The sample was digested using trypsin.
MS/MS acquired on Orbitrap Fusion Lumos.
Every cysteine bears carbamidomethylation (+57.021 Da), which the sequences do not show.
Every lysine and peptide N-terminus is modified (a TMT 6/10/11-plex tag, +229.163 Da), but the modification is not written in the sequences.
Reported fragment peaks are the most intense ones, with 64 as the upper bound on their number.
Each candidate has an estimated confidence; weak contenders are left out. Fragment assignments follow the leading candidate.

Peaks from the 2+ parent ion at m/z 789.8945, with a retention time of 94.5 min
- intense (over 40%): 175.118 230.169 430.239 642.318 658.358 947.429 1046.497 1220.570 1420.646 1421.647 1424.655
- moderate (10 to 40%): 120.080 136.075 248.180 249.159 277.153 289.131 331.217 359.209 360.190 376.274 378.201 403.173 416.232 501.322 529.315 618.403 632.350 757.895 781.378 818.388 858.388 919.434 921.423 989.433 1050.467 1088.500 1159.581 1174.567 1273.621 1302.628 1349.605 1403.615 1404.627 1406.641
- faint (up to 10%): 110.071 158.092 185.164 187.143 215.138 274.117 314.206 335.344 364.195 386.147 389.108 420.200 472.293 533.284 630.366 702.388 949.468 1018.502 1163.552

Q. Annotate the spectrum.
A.
175.118	y1 +R
420.200	y3 +NM
533.284	y4 +I
632.350	y5 +V
921.423	y7 +CE
1050.467	y8 +E
1163.552	y9 +I
1220.570	y10 +G
359.209	b1 +E
416.232	b2 +G
529.315	b3 +I
658.358	b4 +E
818.388	b5 +C
947.429	b6 +E
1046.497	b7 +V
1159.581	b8 +I
1273.621	b9 +N
158.092	y1-NH3
289.131	y2-NH3
403.173	y3-NH3
331.217	a1
501.322	a3
630.366	a4
919.434	a6
1018.502	a7
781.378	parent-NH3++
230.169	cleaved tag

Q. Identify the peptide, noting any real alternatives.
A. EGIECEVINMR (prob. 0.99)

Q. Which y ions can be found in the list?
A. y1, y3, y4, y5, y7, y8, y9 and y10.

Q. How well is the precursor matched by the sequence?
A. Computed m/z 789.8945, giving 0.0 ppm error.

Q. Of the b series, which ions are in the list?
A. b1, b2, b3, b4, b5, b6, b7, b8 and b9.